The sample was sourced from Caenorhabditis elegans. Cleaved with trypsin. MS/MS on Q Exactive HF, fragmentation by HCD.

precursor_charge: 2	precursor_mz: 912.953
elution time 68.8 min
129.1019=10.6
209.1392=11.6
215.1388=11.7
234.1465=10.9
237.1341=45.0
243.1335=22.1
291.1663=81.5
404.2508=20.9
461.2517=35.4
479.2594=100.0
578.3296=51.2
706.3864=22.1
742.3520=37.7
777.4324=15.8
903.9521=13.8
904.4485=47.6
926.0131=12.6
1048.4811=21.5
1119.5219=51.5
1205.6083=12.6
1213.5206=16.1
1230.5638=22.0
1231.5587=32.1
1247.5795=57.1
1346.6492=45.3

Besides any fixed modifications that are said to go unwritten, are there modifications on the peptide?
Yep: carbamidomethylation on C10.

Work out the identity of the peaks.
129.1019	y1-H2O
209.1392	int VH-CO
215.1388	a2
234.1465	y2
237.1341	int VH
243.1335	b2
291.1663	y3
404.2508	y4
461.2517	b4-H2O
479.2594	b4
578.3296	b5
706.3864	b6
742.3520	y14 2+
777.4324	b7
903.9521	p-H2O 2+
904.4485	p-NH3 2+
1048.4811	y10
1119.5219	y11
1230.5638	y12-NH3
1231.5587	y12-NH3 13C
1247.5795	y12
1346.6492	y13

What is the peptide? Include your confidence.
#1 EIVHVQAGQC(cam)GNQIGSK (confidence 99%)

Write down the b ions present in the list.
b2, b4, b5, b6 and b7.

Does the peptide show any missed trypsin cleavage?
None.

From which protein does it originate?
Tubulin beta-2 chain (tbb-2, P52275), residues 3 to 19 (other genes whose proteins hold it: 1).

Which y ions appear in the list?
y2, y3, y4, y10, y11, y12, y13 and y14.